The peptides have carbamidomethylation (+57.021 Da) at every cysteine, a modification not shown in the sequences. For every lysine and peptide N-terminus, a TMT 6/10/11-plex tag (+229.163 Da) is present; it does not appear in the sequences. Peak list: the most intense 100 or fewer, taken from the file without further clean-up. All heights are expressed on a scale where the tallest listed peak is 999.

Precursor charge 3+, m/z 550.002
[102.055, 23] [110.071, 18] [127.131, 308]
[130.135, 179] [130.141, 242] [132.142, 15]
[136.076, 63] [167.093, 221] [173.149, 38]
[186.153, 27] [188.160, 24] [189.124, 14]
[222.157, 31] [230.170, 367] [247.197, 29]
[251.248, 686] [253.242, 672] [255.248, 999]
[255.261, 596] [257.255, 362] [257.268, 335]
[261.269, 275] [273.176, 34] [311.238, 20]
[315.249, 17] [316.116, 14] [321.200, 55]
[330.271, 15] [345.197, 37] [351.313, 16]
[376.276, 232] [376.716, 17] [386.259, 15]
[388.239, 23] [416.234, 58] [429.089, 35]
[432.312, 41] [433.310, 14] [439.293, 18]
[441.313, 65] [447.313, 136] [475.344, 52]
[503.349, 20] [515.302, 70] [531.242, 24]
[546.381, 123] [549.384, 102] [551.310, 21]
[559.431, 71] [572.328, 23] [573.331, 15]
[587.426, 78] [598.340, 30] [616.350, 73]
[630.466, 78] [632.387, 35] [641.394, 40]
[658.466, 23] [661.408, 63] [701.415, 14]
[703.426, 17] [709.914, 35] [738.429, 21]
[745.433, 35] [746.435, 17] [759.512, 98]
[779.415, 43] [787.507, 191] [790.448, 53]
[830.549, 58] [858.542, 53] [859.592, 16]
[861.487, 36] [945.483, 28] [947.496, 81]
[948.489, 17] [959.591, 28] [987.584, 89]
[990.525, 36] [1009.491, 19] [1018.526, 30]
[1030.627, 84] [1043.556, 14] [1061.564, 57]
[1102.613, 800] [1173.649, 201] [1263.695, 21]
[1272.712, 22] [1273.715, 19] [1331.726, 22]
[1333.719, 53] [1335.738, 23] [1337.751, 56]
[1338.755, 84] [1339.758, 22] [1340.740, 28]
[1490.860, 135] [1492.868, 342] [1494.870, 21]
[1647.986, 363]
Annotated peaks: 376.276 [y1+ +K]; 475.344 [y2+ +V]; 546.381 [y3+ +A]; 661.408 [y4+ +D]; 790.448 [y5+ +E]; 861.487 [y6+ +A]; 990.525 [y7+ +E]; 1061.564 [y8+ +A]; 587.426 [b1+ +K]; 658.466 [b2+ +A]; 787.507 [b3+ +E]; 858.542 [b4+ +A]; 987.584 [b5+ +E]; 1102.613 [b6+ +D]; 1173.649 [b7+ +A]; 1272.712 [b8+ +V]; 1043.556 [y8-H2O+]; 559.431 [a1+]; 630.466 [a2+]; 759.512 [a3+]; 830.549 [a4+]; 959.591 [a5+]; 1647.986 [prec+]; 316.116 [internal-AED]; 102.055 [Imm-E]; 230.170 [cleaved tag]; 127.131 [reporter ion]; 130.135 [reporter ion]; 130.141 [reporter ion]; 1273.715 [b8+ isotope]
First choice: KAEAEDAVK
Match confidence: confident
Chemical formula: C64[13C]12H129N14[15N]3O22
Monoisotopic mass: 1646.9812 Da
Backbone bonds with an ion: 8 of 8
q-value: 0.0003
Neutral mass: 1646.984 Da
Stretches of unproven order: none

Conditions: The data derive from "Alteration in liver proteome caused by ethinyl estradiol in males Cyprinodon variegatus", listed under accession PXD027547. Sample source (organism): Cyprinodon variegatus. Sample details: run type: fraction series; material: liver; sex: male; TMT mix: 5 ethinyl estradiol 100 ng/L pools and 5 solvent control (DMSO) pools; time: 7 days exposure. Peptides were produced with trypsin as the protease. The instrument was LTQ Orbitrap Elite.